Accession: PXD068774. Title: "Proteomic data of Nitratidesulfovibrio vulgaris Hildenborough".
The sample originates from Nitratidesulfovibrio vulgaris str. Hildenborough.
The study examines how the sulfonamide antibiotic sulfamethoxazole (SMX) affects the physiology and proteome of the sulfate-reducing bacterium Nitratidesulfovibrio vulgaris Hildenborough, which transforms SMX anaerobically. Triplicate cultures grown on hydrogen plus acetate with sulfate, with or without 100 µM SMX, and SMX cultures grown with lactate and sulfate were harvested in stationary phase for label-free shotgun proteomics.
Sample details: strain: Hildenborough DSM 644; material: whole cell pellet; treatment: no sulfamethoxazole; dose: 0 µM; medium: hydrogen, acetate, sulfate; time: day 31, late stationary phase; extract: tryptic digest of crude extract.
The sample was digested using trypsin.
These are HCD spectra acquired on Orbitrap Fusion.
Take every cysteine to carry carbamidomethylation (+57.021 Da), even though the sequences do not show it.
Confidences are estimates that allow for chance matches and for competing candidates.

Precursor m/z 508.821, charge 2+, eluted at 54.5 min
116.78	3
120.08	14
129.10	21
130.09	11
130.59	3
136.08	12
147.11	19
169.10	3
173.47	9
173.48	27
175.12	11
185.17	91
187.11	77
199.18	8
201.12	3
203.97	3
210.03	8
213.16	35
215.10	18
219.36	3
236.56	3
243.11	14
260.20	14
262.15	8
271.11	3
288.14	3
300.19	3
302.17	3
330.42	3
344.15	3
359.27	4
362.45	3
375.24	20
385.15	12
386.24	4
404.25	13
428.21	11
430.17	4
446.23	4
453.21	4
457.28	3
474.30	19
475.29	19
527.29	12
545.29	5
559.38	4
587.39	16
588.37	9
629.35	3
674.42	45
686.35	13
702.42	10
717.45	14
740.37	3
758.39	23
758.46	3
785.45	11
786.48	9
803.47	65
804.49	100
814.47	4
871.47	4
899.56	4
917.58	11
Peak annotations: 129.10 y1-H2O, 130.09 y1-NH3, 147.11 y1, 185.17 a2, 213.16 b2, 260.20 y2, 300.19 b3, 302.17 internal TSL, 359.27 y3, 527.29 b6-H2O, 545.29 b6, 559.38 y5, 717.45 y7, 786.48 y8-H2O, 804.49 y8, 899.56 y9-H2O, 917.58 y9
Peptide matches:
1) VLSGTSLVLK	firm, 99%
PTMs: none; Theoretical neutral mass: 1015.6277 Da; Explained intensity: 39%; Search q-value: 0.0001; From protein: Iron-sulfur cluster-binding protein (DVU_2544, Q728Q9); Residues: 243-252; Taxon: Nitratidesulfovibrio vulgaris; Precursor neutral mass: 1015.627 Da; Order taken from the database: G4-T5